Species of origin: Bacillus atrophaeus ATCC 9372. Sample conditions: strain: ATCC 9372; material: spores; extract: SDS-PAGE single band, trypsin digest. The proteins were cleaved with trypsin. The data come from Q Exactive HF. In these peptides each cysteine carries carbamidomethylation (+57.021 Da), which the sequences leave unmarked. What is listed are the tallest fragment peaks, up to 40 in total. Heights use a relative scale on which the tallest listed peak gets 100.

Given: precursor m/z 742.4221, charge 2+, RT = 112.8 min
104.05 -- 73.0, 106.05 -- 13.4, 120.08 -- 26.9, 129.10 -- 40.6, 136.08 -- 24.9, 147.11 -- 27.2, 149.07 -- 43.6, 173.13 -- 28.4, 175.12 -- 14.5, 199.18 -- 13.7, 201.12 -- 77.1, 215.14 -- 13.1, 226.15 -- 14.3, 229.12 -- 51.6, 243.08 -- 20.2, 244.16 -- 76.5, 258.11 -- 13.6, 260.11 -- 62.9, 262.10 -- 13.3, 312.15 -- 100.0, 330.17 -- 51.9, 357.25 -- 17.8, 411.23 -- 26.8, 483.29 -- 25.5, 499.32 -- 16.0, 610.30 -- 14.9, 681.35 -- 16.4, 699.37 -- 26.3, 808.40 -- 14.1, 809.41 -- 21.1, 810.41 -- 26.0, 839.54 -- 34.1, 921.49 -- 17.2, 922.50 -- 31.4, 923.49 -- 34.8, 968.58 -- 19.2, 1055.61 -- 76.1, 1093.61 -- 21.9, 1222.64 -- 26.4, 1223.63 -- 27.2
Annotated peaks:
- y(1), 147.11
- y(2), 244.16
- y(3), 357.25
- y(5), 499.32
- y(9), 839.54
- y(10), 968.58
- y(11), 1055.61
- b(2), 229.12
- b(3), 330.17
- y(1)-H2O, 129.10
- y(2)-H2O, 226.15
- b(3)-H2O, 312.15
- b(4)-H2O, 411.23
- a(2), 201.12
- internal LT, 215.14
- internal EGA, 258.11
Likeliest peptide: DLTVSEGAVLAAIPK - very strong, 99%
Molecular formula: C66H114N16O22; Calculated mass: 1482.8294 Da; Protein: Penicillin-binding protein 1 (BATR1942_02680, A0ABN3Z7L4); Location: 190-204; Taxon: Bacillus atrophaeus; Precursor neutral mass: 1482.830 Da; Residues the ladder does not order: D1-L2, G7-L10